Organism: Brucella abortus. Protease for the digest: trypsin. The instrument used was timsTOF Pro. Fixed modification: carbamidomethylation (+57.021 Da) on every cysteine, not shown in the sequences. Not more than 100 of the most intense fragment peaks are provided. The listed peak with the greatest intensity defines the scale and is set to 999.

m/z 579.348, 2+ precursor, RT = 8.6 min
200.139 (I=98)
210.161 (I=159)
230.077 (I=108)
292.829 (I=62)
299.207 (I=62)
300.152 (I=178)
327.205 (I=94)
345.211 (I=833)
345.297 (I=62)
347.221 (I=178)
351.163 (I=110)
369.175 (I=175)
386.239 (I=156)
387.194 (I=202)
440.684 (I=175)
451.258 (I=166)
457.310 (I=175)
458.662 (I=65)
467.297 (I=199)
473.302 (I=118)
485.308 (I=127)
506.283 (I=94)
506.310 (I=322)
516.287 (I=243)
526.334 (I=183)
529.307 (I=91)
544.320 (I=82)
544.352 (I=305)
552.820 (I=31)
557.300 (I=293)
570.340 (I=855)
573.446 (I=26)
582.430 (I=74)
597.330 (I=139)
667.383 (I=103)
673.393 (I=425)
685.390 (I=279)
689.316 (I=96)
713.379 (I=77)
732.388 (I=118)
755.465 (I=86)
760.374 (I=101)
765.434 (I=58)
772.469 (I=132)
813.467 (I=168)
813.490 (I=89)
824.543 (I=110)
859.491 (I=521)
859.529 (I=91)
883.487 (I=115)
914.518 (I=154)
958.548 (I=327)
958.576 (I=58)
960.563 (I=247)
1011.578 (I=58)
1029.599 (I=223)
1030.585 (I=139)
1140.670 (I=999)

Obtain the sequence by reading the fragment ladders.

From precursor m/z 579.348 and charge 2+, the neutral mass comes to 1156.681 Da.

Here is the y series, read from the C-terminus and starting from water plus a proton (19.018):
y? 345.211: +326.193 = a stretch of undetermined residues
y? 473.302: +128.091 = K
y? 544.352: +71.050 = A
y? 673.393: +129.041 = E
y? 772.469: +99.076 = V
y? 859.491: +87.022 = S
y? 958.548: +99.057 = V
y? 1029.599: +71.051 = A
From the last y ion up to MH+: 128.09 = K

b series from the N-terminal end, starting value H+ (1.007):
b2 200.139: +199.132 = a gap, perhaps A + K
b3 299.207: +99.068 = V
b4 386.239: +87.032 = S
b5 485.308: +99.069 = V
b7 685.390: +200.082 = a gap, perhaps A + E
b8 813.490: +128.100 = K
b10 1011.578: +198.088 = a gap, perhaps P + T
From the last b ion up to MH+ less water: 128.10 = K

These singly charged ions give only part of the sequence: KAVSVEAK<gap 198.088>K.

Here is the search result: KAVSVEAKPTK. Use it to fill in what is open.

Gap 198.088 -> PT (198.100)
The whole peptide comes to 1156.682 Da, against 1156.681 measured.

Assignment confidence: 0.99
Assigned peaks: b(2) = 200.139 | b(3) = 299.207 | int VEA = 300.152 | y(3)-H2O = 327.205 | y(3) = 345.211 | b(4) = 386.239 | a(5) = 457.310 | b(5)-H2O = 467.297 | y(4) = 473.302 | b(5) = 485.308 | y(5)-H2O = 526.334 | y(5) = 544.352 | precursor-H2O++ = 570.340 | b(6)-NH3 = 597.330 | b(7)-H2O = 667.383 | y(6) = 673.393 | b(7) = 685.390 | y(7) = 772.469 | b(8) = 813.490 | y(8) = 859.491 | y(9) = 958.548 | b(10) = 1011.578 | y(10) = 1029.599